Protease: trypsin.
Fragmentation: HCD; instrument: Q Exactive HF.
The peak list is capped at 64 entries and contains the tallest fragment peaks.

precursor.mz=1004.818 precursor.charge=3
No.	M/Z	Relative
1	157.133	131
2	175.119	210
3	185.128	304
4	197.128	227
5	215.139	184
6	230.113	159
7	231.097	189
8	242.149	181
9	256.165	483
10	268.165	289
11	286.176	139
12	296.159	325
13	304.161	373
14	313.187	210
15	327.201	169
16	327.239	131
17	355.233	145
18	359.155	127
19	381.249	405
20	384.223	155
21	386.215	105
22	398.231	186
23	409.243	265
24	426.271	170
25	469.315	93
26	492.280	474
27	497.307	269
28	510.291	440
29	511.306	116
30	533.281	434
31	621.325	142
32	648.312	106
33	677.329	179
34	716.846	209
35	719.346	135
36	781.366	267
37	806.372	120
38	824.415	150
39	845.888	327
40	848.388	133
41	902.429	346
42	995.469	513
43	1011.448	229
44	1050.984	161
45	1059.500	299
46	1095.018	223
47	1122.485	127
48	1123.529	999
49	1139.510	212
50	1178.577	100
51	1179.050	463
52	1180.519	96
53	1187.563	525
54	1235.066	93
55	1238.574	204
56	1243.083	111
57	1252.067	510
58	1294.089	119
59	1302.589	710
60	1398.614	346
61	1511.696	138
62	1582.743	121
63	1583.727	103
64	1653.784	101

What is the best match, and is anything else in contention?
[Gln->pyro-Glu]-QIALTEQGAQWLEENREQVEMIEER (prob. 99%)

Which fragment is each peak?
175.119 [y1]; 304.161 [y2]; 677.329 [y5]; 806.372 [y6]; 716.846 [y11++]; 781.366 [y12++]; 845.888 [y13++]; 902.429 [y14++]; 995.469 [y15++]; 1059.500 [y16++]; 1095.018 [y17++]; 1123.529 [y18++]; 1187.563 [y19++]; 1252.067 [y20++]; 1302.589 [y21++]; 296.159 [b3]; 409.243 [b4]; 510.291 [b5]; 824.415 [b8]; 1050.984 [y16-NH3++]; 1179.050 [y19-NH3++]; 1243.083 [y20-H2O++]; 1294.089 [y21-NH3++]; 492.280 [b5-H2O]; 621.325 [b6-H2O]; 197.128 [a2]; 268.165 [a3]; 381.249 [a4]; 157.133 [int(IA-CO)]; 185.128 [int(IA)]; 215.139 [int(LT)]; 231.097 [int(TE)]; 286.176 [int(ALT)]; 359.155 [int(TEQ)]

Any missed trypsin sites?
The count is 1, after R16.

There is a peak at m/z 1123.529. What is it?
At m/z 1123.529 the ion is y18++, which denotes the last 18 residues (GAQWLEENREQVEMIEER), charge 2+.

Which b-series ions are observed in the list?
b3, b4, b5 and b8.